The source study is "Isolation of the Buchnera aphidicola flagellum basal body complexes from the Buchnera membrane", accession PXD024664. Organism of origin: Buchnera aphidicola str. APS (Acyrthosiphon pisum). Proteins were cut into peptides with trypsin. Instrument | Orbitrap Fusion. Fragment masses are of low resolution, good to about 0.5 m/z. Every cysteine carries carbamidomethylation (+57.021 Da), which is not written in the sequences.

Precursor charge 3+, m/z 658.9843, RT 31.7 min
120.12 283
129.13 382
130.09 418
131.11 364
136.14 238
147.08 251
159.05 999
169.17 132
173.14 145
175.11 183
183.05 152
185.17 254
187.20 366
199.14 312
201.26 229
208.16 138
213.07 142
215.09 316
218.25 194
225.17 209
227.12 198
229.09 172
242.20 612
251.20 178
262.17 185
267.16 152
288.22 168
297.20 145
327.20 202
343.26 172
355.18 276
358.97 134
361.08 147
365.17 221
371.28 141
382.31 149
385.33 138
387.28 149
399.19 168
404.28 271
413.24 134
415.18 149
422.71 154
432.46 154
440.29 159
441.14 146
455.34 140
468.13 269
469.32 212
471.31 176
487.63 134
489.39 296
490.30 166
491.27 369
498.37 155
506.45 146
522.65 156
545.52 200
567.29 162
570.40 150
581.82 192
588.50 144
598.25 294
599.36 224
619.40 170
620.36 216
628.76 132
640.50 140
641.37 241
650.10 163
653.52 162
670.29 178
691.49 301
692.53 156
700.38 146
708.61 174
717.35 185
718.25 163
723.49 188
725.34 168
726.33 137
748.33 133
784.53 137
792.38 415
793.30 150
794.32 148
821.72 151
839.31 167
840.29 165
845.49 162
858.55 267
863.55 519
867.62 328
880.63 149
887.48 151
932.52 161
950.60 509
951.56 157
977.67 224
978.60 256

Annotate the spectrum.
129.13 is y1-H2O; 147.08 is y1; 159.05 is imm. W; 218.25 is y2; 242.20 is b2; 404.28 is y4; 432.46 is y9 2+; 491.27 is y5; 620.36 is y6; 691.49 is y7; 692.53 is y7 13C; 792.38 is y8; 793.30 is y8 13C; 863.55 is y9; 867.62 is y17 2+; 950.60 is y10; 951.56 is y10 13C

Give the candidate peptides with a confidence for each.
LQPESGNLWSATAESGEAK 99%

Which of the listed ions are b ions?
b2.

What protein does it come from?
Flagellar hook protein FlgE (flgE, P57422), residues 327 to 345.